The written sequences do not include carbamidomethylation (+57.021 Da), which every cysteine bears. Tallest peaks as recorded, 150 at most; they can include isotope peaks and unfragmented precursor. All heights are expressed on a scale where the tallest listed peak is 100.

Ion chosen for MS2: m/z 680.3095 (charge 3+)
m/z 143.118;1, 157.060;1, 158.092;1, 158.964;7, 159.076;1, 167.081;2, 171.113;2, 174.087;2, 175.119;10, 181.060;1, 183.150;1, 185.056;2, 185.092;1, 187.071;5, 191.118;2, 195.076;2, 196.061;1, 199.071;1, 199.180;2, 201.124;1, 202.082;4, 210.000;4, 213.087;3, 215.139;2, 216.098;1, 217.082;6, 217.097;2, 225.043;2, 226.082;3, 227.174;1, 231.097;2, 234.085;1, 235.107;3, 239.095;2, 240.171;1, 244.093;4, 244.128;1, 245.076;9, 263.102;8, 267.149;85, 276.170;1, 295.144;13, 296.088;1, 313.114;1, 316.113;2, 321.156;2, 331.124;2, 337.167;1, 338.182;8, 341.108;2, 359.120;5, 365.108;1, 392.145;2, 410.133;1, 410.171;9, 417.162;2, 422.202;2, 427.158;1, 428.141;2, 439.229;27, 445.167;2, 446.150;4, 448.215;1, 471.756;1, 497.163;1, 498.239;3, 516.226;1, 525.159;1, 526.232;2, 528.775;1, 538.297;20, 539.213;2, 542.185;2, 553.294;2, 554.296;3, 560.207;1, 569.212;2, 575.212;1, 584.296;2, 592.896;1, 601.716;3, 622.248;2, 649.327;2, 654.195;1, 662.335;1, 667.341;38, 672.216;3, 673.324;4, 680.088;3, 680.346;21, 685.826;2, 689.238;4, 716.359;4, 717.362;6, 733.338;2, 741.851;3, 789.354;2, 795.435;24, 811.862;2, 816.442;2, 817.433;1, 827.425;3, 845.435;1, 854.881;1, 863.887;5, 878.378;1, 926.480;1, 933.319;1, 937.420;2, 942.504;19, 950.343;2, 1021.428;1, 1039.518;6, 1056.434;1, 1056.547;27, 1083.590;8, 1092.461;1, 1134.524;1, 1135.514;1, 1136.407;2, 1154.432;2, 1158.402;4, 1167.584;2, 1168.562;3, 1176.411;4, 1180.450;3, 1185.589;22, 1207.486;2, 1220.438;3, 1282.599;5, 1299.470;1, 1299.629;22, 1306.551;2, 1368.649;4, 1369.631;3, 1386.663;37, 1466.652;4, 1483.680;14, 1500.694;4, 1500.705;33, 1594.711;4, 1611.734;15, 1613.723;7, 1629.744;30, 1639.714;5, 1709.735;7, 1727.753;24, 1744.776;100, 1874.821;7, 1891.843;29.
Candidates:
#1 FFDENSNENFKEVTYR (almost certain, 99%)
Monoisotopic mass: 2037.9068 Da
Backbone bonds with an ion: 15 of 15
Source protein: Uncharacterized protein (NVIE_028080, A0A060HKP0)
Position in protein: 69-84
Species: Nitrososphaera viennensis
Residues the ladder does not order: none
Peak labels:
* 175.12 = y1
* 338.18 = y2
* 439.23 = y3
* 538.30 = y4
* 667.34 = y5
* 795.44 = y6
* 942.50 = y7
* 471.76 = y7++
* 1056.55 = y8
* 528.78 = y8++
* 1185.59 = y9
* 1299.63 = y10
* 1386.66 = y11
* 1500.71 = y12
* 1629.74 = y13
* 1744.78 = y14
* 1891.84 = y15
* 295.14 = b2
* 410.17 = b3
* 539.21 = b4
* 158.09 = y1-NH3
* 321.16 = y2-NH3
* 422.20 = y3-NH3
* 649.33 = y5-H2O
* 1039.52 = y8-NH3
* 1167.58 = y9-H2O
* 1168.56 = y9-NH3
* 584.30 = y9-H2O++
* 1282.60 = y10-NH3
* 1368.65 = y11-H2O
* 1369.63 = y11-NH3
* 1483.68 = y12-NH3
* 741.85 = y12-H2O++
* 1611.73 = y13-H2O
* 1727.75 = y14-NH3
* 863.89 = y14-H2O++
* 1874.82 = y15-NH3
* 937.42 = y15-H2O++
* 267.15 = a2
* 174.09 = NS-CO internal
* 201.12 = VT internal
* 202.08 = NS internal
* 216.10 = EN-CO internal
* 217.08 = DE-CO internal
* 226.08 = EN-H2O internal
* 235.11 = FD-CO internal
* 244.09 = EN internal
* 245.08 = DE internal
* 263.10 = FD internal
* 276.17 = FK internal
* 313.11 = ENS-H2O internal
* 331.12 = ENS internal
* 341.11 = DEN-H2O internal
* 359.12 = DEN internal
* 392.15 = FDE internal
* 445.17 = ENSN internal
* 446.15 = DENS internal

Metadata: The biological source of the sample is Nitrososphaera viennensis EN76. Sample conditions: strain: EN76; material: membrane fraction; medium: freshwater medium with ammonium chloride and pyruvate; setting: continuous bioreactor culture; extract: n-dodecyl-beta-D-maltoside solubilised membrane proteins, gel bands. The sample was digested using trypsin. Instrument for these spectra: Q Exactive HF. Peaks come from MaxQuant's processed lists, in which most multiply charged fragments are given as 1+.